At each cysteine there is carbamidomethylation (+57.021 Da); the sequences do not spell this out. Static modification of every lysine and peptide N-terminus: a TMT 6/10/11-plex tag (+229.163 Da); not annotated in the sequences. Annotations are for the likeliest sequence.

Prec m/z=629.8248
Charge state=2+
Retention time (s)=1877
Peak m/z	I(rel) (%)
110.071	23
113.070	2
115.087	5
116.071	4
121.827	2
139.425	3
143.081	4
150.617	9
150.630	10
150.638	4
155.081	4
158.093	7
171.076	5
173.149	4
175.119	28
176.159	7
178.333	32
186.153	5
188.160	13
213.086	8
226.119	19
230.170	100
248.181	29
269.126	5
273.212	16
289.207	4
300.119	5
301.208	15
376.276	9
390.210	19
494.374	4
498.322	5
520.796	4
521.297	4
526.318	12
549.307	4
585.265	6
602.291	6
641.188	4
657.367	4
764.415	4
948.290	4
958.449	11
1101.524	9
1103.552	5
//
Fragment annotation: tag ion = 230.170; y1 = 175.119; y3 = 390.210; a1 = 273.212; b1 = 301.208; b3 = 526.318; y8 = 958.449; y1-17 = 158.093; y5-17 = 585.265; y5 = 602.291; a3 = 498.322; int PDS = 300.119; b4 = 657.367
Sequence: APQMPDSQR - confident
PTMs: only the fixed ones | Molecular formula: C49[13C]4H88N15[15N]O17S | Precursor error: +0.9 ppm | Intensity explained: 48% | Cleavages seen: 5 of 8 | From protein: Synaptopodin-2 (SYNPO2, Q9UMS6) | Residues: 167-175 | Organism: Homo sapiens | Neutral mass: 1257.635 Da

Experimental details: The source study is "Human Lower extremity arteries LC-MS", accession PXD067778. Sample species: Homo sapiens. Sample details: material: lower extremity artery. The digest was prepared with trypsin. Data were collected with HCD fragmentation on TripleTOF 5600.